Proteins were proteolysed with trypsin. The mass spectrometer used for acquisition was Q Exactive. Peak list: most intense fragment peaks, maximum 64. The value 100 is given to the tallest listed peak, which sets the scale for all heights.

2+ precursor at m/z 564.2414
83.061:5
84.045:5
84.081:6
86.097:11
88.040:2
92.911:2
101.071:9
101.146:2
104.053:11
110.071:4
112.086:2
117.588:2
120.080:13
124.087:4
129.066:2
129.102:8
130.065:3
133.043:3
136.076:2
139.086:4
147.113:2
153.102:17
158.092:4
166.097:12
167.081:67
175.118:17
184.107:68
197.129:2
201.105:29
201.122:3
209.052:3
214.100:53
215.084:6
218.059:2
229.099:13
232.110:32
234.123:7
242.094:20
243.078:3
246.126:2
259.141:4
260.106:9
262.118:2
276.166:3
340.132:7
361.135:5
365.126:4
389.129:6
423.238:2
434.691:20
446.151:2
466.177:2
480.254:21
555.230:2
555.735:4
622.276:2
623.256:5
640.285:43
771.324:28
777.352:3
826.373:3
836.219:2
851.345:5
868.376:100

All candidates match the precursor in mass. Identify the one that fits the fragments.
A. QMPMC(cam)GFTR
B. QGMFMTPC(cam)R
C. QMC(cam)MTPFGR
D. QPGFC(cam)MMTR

QMPMC(cam)GFTR, listed as A. The b and y ions that match come to 9 for A, 1 for B, 4 for C and 2 for D.

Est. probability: 99%
Peak labels: 868.38 is y7+ | 640.29 is y5+ | 232.11 is a2+ | 201.11 is internal MP-CO | 771.32 is y6+ | 480.25 is y4+ | 434.69 is y7++ | 242.09 is b2-H2O+ | 175.12 is y1+ | 120.08 is imm. F | 229.10 is internal MP | 104.05 is imm. M | 260.11 is b2+ | 101.07 is a1+ | 340.13 is b3-NH3+ | 389.13 is internal PMC(cam) | 623.26 is y5-NH3+ | 84.05 is imm. Q-NH3 | 851.35 is y7-NH3+ | 259.14 is y2-NH3+ | 555.74 is precursor-NH3++ | 158.09 is y1-NH3+ | 365.13 is internal C(cam)GF | 243.08 is b2-NH3+ | 276.17 is y2+ | 133.04 is imm. C(cam) | 555.23 is precursor-H2O++ | 446.15 is internal PMC(cam)G | 423.24 is y3+ | 112.09 is imm. R-NH3 | 622.28 is y5-H2O+ | 218.06 is internal C(cam)G